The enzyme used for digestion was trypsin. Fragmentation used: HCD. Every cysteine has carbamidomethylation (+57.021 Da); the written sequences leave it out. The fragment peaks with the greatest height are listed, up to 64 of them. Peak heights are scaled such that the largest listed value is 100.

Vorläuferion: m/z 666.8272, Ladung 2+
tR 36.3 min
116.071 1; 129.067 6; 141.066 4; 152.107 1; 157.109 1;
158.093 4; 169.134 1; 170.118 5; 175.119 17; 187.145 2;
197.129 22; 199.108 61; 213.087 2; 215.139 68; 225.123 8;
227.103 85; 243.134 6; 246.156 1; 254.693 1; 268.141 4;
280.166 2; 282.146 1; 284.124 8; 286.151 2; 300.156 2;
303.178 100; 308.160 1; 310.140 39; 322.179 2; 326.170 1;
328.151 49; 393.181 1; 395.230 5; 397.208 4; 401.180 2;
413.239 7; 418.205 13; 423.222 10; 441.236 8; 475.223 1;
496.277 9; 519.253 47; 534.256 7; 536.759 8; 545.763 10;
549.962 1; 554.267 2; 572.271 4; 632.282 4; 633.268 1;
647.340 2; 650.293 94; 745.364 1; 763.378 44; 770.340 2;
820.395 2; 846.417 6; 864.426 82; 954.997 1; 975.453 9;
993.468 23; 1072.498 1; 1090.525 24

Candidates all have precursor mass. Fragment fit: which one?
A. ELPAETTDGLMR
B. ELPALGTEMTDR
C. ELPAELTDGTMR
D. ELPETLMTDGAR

The answer is ELPETLMTDGAR, option D.

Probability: 0.99
Peak labels:
- 175.12: y1+
- 246.16: y2+
- 303.18: y3+
- 418.21: y4+
- 519.25: y5+
- 650.29: y6+
- 763.38: y7+
- 864.43: y8+
- 993.47: y9+
- 1090.53: y10+
- 545.76: y10++
- 243.13: b2+
- 157.11: y1-H2O+
- 158.09: y1-NH3+
- 286.15: y3-NH3+
- 401.18: y4-NH3+
- 632.28: y6-H2O+
- 633.27: y6-NH3+
- 745.36: y7-H2O+
- 846.42: y8-H2O+
- 975.45: y9-H2O+
- 536.76: y10-H2O++
- 225.12: b2-H2O+
- 322.18: b3-H2O+
- 215.14: a2+
- 129.07: int. GA
- 199.11: int. PE-CO
- 227.10: int. PE
- 310.14: int. PET-H2O
- 328.15: int. PET
- 441.24: int. LPET
- 475.22: int. ETLM
- 572.27: int. PETLM